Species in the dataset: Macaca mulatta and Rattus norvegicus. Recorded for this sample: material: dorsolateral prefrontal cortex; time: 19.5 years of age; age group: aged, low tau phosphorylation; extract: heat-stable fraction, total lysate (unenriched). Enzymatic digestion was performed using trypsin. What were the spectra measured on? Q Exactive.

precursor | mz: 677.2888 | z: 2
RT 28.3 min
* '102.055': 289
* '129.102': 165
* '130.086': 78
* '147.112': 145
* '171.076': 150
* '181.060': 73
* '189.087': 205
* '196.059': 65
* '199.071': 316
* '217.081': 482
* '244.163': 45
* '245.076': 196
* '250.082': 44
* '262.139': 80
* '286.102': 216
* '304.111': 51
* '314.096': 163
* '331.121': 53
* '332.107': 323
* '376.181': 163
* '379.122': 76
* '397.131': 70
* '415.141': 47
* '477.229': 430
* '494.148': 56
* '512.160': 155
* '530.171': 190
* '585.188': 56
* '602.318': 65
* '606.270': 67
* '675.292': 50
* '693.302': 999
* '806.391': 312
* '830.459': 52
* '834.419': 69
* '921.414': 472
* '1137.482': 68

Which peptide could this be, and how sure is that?
ESSEDISETNDK
Estimated probability: 99%

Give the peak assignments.
102.055 is a1 | 129.102 is y1-H2O | 130.086 is y1-NH3 | 147.112 is y1 | 189.087 is a2 | 199.071 is b2-H2O | 217.081 is b2 | 245.076 is ED internal | 262.139 is y2 | 286.102 is b3-H2O | 304.111 is b3 | 314.096 is SED-H2O internal | 331.121 is TND internal | 332.107 is SED internal | 376.181 is y3 | 415.141 is b4-H2O | 477.229 is y4 | 530.171 is b5-H2O | 606.270 is y5 | 675.292 is y6-H2O | 693.302 is y6 | 806.391 is y7 | 921.414 is y8 | 1137.482 is y10